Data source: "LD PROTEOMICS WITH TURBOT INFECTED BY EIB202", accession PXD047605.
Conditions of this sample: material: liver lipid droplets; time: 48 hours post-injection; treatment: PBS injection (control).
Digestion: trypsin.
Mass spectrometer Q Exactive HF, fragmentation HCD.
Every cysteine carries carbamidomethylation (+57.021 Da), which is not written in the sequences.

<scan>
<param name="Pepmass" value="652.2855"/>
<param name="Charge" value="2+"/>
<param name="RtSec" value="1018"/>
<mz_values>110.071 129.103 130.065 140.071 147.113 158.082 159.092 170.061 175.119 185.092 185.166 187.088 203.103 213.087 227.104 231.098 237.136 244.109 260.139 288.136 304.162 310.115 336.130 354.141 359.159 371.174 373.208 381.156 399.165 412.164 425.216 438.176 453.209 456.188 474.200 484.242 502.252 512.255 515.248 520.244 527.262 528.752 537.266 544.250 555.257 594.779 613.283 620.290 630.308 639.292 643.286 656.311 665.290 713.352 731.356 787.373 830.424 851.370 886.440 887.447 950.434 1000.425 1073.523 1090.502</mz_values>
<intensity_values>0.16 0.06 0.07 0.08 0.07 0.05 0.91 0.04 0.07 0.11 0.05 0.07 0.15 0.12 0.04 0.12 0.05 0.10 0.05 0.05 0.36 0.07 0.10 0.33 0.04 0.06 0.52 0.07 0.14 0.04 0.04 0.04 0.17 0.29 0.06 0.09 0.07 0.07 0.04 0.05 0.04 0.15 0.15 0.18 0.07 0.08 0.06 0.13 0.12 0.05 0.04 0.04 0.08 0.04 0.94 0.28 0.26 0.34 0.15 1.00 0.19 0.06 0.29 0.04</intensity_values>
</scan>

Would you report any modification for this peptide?
Affirmative: oxidation on M6.

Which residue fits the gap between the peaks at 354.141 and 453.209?
Observed 99.068, residue mass 99.068, matched to valine (V).

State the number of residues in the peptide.
10 residues.

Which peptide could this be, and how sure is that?
DTHVWM[Oxidation]VDER (0.90)

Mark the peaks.
110.071,imm. H
159.092,imm. W
175.119,y(1)
304.162,y(2)
336.130,b(3)-H2O
354.141,b(3)
425.216,a(4)
453.209,b(4)
512.255,y(8)-CH4SO++
544.250,y(8)++
594.779,y(9)++
620.290,prec-CH4SO++
639.292,b(5)
643.286,prec-H2O++
665.290,y(5)
787.373,y(6)-CH4SO
851.370,y(6)
886.440,y(7)-CH4SO
950.434,y(7)
1000.425,b(8)
Probably mixed in: ETWGVTQEPEK/2 at m/z 652.31, with y(1) 147.113, b(2) 231.098, y(3) 373.208, b(4) 474.200, y(4) 502.252, y(5) 630.308, y(6) 731.356, y(7) 830.424, y(8) 887.447, y(9) 1073.523